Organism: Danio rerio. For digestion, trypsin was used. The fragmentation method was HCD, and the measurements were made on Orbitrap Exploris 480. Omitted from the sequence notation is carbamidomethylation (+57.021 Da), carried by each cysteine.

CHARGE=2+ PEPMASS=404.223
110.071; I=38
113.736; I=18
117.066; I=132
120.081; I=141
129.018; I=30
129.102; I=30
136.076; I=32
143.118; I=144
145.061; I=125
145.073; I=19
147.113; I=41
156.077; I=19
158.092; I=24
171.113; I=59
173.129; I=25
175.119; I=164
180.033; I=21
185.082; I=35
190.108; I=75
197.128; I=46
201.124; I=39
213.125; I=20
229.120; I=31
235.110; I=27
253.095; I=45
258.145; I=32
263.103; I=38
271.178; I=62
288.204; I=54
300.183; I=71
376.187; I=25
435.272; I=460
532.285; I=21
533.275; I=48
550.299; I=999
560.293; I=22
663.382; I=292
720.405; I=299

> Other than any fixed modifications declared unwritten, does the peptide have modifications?
No modifications to list.

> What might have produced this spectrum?
SGLDFLR
Assignment confidence: high, 98%
Also possible: none

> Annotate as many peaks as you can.
175.119	y1
288.204	y2
435.272	y3
550.299	y4
663.382	y5
720.405	y6
145.061	b2
258.145	b3
158.092	y1-NH3
271.178	y2-NH3
532.285	y4-H2O
533.275	y4-NH3
117.066	a2
143.118	internal-GL-CO
171.113	internal-GL
201.124	internal-LD-CO
229.120	internal-LD
263.103	internal-DF
376.187	internal-LDF
120.081	imm. F